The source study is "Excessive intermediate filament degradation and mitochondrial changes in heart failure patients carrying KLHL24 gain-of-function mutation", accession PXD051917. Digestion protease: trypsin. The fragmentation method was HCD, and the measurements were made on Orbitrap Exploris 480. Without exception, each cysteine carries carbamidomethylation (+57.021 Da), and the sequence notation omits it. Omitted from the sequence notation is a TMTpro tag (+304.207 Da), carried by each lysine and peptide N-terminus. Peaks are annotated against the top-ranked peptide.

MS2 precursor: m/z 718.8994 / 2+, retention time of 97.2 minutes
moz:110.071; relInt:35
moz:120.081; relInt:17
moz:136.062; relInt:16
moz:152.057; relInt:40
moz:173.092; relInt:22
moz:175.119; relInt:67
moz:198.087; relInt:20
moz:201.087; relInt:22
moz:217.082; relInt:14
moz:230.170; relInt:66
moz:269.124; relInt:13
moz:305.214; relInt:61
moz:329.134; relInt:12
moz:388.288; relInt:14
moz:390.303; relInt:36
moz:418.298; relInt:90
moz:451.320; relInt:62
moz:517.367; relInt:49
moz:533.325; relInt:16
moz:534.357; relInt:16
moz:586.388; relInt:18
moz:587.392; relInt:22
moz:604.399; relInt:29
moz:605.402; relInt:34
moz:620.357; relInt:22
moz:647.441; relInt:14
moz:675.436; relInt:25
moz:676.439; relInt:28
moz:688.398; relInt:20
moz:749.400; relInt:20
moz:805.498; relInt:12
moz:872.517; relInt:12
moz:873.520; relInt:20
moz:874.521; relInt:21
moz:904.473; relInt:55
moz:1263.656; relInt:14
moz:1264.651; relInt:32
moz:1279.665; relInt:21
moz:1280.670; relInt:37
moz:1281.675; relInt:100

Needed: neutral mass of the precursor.
The m/z less the proton mass (1.00728), all multiplied by 2, is 1435.784 Da.

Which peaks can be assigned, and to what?
y1 +R 175.12; y6 688.40; y8 +SE 904.47; b1 +L 418.30; b2 +D 533.33; b3 +S 620.36; b4 +E 749.40; a1 390.30; cleaved tag 305.21

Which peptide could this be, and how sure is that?
LDSELSALER
Probability correct: 99%

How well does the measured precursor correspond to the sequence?
The calculated m/z comes out at 718.8994, for an error of 0.0 ppm.